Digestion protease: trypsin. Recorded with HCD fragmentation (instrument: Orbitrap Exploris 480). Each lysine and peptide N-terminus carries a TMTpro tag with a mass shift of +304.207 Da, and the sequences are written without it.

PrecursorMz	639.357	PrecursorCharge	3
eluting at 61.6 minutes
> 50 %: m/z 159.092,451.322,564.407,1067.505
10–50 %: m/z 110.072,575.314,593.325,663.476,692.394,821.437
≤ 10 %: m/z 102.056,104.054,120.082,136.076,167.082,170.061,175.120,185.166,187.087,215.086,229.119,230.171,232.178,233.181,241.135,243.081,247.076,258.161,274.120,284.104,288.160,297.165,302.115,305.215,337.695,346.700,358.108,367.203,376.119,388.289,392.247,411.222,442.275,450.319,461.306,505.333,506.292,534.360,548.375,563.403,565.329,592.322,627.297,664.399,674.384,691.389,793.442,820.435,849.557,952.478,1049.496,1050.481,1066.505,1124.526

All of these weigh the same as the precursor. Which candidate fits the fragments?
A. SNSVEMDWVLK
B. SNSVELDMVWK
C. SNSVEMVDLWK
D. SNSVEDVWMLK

A; SNSVEMDWVLK. The counts of b and y ions that match are 11 for A, 6 for B, 7 for C and 7 for D.

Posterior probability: 99%
Assigned peaks: 102.056 imm. E, 104.054 imm. M, 159.092 imm. W, 229.119 internal VE, 247.076 internal MD, 274.120 internal DW-CO, 302.115 internal DW, 305.215 whole tag, 358.108 internal EMD-H2O, 376.119 internal EMD, 392.247 b1, 451.322 y1, 506.292 b2, 564.407 y2, 565.329 a3, 575.314 b3-H2O, 593.325 b3, 663.476 y3, 664.399 a4, 674.384 b4-H2O, 692.394 b4, 793.442 a5, 821.437 b5, 849.557 y4, 952.478 b6, 1049.496 b7-H2O, 1050.481 b7-NH3, 1067.505 b7